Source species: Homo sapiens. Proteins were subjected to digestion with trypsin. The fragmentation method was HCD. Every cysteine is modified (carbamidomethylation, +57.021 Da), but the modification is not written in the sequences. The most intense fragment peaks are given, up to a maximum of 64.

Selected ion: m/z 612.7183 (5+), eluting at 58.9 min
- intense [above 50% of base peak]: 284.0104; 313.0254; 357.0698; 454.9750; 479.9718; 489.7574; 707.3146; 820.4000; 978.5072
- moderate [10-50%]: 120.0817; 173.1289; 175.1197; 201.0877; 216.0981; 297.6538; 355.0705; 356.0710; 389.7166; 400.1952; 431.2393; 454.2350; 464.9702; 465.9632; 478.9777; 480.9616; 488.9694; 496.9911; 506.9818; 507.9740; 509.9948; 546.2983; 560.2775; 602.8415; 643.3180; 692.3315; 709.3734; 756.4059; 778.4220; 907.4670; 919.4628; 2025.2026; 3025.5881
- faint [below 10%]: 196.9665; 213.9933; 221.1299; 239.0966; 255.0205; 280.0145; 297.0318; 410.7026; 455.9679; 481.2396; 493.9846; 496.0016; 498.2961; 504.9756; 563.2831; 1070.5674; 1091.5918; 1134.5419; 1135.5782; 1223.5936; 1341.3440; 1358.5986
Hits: {"ERNPPLAEALLSGSLETFSQVLM[+15.9949]EQQR": 0.99}
Modifications: oxidation on M23; Elemental formula: C131H215N37O45S; Monoisotopic mass: 3058.5393 Da; Matched intensity: 48%; Species: Homo sapiens
Interpreted peaks: 175.1197 (y1+) | 431.2393 (y3+) | 560.2775 (y4+) | 707.3146 (y5+) | 820.4000 (y6+) | 410.7026 (y6++) | 919.4628 (y7+) | 1134.5419 (y9+) | 400.1952 (b3+) | 297.6538 (b5++) | 778.4220 (b7+) | 389.7166 (b7++) | 907.4670 (b8+) | 454.2350 (b8++) | 978.5072 (b9+) | 489.7574 (b9++) | 1091.5918 (b10+) | 546.2983 (b10++) | 602.8415 (b11++) | 643.3180 (y5-CH4SO+) | 756.4059 (y6-CH4SO+) | 1070.5674 (y9-CH4SO+) | 481.2396 (b9-NH3++) | 709.3734 (b14-H2O++) | 201.0877 (internal AE) | 216.0981 (internal SQ) | 120.0817 (immonium F)